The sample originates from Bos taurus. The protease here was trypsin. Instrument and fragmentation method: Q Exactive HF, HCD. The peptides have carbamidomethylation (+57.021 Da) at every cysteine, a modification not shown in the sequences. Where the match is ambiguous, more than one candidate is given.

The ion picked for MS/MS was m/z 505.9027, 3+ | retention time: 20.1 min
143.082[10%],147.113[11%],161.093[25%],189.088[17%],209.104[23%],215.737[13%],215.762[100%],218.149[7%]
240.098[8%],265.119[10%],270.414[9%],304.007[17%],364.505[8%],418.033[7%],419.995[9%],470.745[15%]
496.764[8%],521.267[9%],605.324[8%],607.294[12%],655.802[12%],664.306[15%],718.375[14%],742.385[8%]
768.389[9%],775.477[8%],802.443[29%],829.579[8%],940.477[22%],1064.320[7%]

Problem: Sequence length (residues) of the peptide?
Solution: Residues: 14.

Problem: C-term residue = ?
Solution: K = lysine.

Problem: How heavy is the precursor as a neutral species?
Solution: It comes to 1514.686 Da, via (m/z − 1.00728) × 3.

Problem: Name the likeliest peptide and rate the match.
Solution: TSNGDTPTHEDLTK
Reliability: 0.99
Close rivals: n/a

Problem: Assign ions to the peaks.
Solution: y1 = 147.113; y5 = 605.324; y6 = 742.385; y8 = 940.477; y8++ = 470.745; y9++ = 521.267; y11++ = 607.294; y12++ = 664.306; b2 = 189.088; y12-NH3++ = 655.802; a2 = 161.093

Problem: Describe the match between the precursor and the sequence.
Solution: We calculate m/z 505.9022, so the error is +0.9 ppm.

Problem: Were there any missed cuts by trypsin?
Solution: None present.

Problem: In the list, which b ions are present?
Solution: b2.